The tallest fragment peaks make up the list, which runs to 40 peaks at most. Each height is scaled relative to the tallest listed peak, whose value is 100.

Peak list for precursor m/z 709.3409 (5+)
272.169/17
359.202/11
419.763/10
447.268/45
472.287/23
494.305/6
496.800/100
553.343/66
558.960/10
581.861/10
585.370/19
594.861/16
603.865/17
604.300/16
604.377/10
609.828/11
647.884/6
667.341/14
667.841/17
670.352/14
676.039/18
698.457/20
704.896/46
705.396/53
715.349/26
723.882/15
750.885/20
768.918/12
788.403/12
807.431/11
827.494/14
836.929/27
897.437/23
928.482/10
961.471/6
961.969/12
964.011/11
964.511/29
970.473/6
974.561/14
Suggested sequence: RRPTPATLVLTSDQS[Phospho]S[Phospho]PEIDEDRIPNPHLK (prob. 0.80)
Precursor neutral mass: 3541.668 Da
Fragment annotation:
ion	m/z
b8++	447.268
y4	494.305
b9++	496.800
b10++	553.343
b11-H2O++	594.861
b11++	603.865
y10++	609.828
y11++	667.341
y11++ M+1	667.841
b13++	704.896
y6	705.396
y12++	723.882
b14++	768.918
y13++	788.403
y14++	836.929

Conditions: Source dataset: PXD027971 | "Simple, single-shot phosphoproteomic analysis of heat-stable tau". Species in the dataset: Macaca mulatta and Rattus norvegicus. Digestion protease: trypsin. Acquisition instrument: Q Exactive.